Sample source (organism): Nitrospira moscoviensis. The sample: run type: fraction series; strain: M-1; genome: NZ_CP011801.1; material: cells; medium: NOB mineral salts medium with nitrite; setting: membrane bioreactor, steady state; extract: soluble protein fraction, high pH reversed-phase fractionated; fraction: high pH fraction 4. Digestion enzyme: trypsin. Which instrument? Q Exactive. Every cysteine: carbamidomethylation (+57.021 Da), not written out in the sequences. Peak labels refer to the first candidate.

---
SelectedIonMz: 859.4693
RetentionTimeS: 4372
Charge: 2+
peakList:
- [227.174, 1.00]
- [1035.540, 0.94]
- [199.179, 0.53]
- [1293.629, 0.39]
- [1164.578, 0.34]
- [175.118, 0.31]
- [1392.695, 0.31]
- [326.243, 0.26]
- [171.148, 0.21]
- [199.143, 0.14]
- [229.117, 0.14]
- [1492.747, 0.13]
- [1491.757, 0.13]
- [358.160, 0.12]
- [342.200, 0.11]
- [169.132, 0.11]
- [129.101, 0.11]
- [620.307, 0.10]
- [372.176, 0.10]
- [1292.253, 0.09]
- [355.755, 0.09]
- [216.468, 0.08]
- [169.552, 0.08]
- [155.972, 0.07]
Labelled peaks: int VV-CO 171.148 | y1 175.118 | int VV 199.143 | a2 199.179 | b2 227.174 | int VE 229.117 | b3 326.243 | int VEE 358.160 | y5-NH3 620.307 | y9 1035.540 | y10 1164.578 | y11 1293.629 | y12 1392.695 | y13 1491.757
Proposed peptides:
1. ILVVEEPSTLYAVER, good, 90%
Mods: none; Chemical formula: C78H128N18O25; Monoisotopic mass: 1716.9298 Da; Bond coverage: 6 of 14; Species: Nitrospira moscoviensis; Precursor neutral mass: 1716.924 Da